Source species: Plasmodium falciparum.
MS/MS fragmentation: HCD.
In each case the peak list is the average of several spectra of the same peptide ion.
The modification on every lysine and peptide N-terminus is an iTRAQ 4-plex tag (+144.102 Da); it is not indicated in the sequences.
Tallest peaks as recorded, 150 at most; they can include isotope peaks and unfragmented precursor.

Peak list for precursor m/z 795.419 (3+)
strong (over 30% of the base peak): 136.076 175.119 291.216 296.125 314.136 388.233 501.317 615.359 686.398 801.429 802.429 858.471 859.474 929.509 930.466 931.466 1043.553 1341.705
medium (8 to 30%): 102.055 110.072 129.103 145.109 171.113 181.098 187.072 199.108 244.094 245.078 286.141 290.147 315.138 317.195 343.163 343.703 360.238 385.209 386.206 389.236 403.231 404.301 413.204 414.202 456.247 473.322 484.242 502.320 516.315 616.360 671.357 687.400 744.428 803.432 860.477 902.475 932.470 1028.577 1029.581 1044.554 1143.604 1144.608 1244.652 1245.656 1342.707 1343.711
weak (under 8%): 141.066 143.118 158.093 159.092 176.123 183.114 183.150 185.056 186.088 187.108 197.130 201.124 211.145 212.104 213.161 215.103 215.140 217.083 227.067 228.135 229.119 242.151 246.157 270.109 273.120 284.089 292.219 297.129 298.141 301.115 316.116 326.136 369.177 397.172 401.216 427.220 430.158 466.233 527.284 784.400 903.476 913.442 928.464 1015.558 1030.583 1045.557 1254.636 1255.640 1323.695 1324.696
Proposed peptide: TAAINADELPTDVAGGEVLLDR
Chance of being right: 0.99
Molecular formula: C99[13C]3H170N27[15N]O37
Monoisotopic mass: 2383.2353 Da
Explained intensity: 87%
Order not fixed by the main ion series: E17-V18
Explained peaks: [(930.47, "b8"), (388.23, "b3"), (858.47, "y8"), (314.14, "internal-PTD"), (929.51, "y9"), (801.43, "b7"), (501.32, "b4"), (615.36, "b5"), (175.12, "y1"), (931.47, "b8 isotope"), (296.13, "internal-PTD-H2O"), (1043.55, "b9"), (1341.71, "y13"), (859.47, "y8 isotope"), (686.40, "b6"), (802.43, "b7 isotope"), (1342.71, "y13 isotope"), (1028.58, "y10"), (1044.55, "b9 isotope"), (145.11, "intact tag"), (171.11, "internal-VA"), (616.36, "b5 isotope"), (413.20, "internal-PTDV"), (1143.60, "y11"), (102.06, "Imm-E"), (199.11, "internal-PT"), (516.32, "y4"), (502.32, "b4 isotope"), (245.08, "internal-DE"), (317.20, "b2"), (932.47, "b8 2nd isotope"), (389.24, "b3 isotope"), (403.23, "y3"), (473.32, "a4"), (687.40, "b6 isotope"), (1029.58, "y10 isotope"), (360.24, "a3"), (315.14, "internal-PTD isotope"), (1244.65, "y12"), (1343.71, "y13 2nd isotope"), (290.15, "y2"), (181.10, "internal-PT-H2O"), (860.48, "y8 2nd isotope"), (1144.61, "y11 isotope"), (902.48, "a8"), (187.07, "internal-AD"), (244.09, "internal-GGE"), (386.21, "y3-NH3"), (343.16, "internal-DVAG"), (803.43, "b7 2nd isotope"), (484.24, "internal-PTDVA"), (744.43, "y6"), (414.20, "internal-INAD"), (1245.66, "y12 isotope"), (671.36, "y13++"), (286.14, "internal-DVA"), (1045.56, "b9 2nd isotope"), (228.14, "internal-IN"), (183.15, "internal-LP-CO"), (784.40, "b7-NH3"), (186.09, "internal-NA"), (246.16, "b1"), (301.12, "internal-NAD"), (913.44, "b8-NH3"), (273.12, "y2-NH3"), (1323.70, "y13-H2O"), (201.12, "internal-EV-CO"), (187.11, "internal-DV-CO"), (229.12, "internal-EV"), (217.08, "internal-TD"), (158.09, "y1-NH3"), (297.13, "internal-PTD-H2O isotope"), (427.22, "internal-LPTD"), (211.15, "internal-LP"), (1015.56, "a9"), (903.48, "a8 isotope"), (1324.70, "y13-H2O isotope"), (143.12, "internal-VA-CO"), (1030.58, "y10 2nd isotope"), (430.16, "internal-NADE"), (316.12, "internal-ADE"), (215.10, "internal-DV"), (176.12, "y1 isotope"), (227.07, "internal-DE-H2O"), (213.16, "internal-VL")]